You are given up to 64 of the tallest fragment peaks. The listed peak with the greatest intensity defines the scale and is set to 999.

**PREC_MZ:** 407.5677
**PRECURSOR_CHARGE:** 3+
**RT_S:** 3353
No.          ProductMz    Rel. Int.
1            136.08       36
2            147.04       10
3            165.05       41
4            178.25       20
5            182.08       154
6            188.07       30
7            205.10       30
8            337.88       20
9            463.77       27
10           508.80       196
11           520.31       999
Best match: GSLSIKDPKLY [high]
Chemical formula: C56H93N13O17
Calculated mass: 1219.6812 Da
Explained intensity: 78%
Backbone bonds with an ion: 3 of 10
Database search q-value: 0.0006
Source protein: Serine/threonine-protein kinase 10 (STK10, O94804)
Position in protein: 513-523
Taxon: Homo sapiens
Observed mass: 1219.681 Da
Peak labels:
Imm-Y: 136.08
y1: 182.08
b9 2+: 463.77
y4: 520.31

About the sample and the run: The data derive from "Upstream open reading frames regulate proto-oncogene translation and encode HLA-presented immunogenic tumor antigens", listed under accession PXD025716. Sampled organism(s): Homo sapiens. Sample conditions: material: CD34-enriched hematopoietic progenitor cells from mobilized blood; clinical group: benign (no hematological malignancy); extract: HLA class I peptides (W6/32 immunoaffinity); method: nano-LC-MS/MS, Orbitrap Fusion Lumos, CID, positive. Take into account that no protease digestion was applied to these peptides. For these spectra the fragmentation method was CID.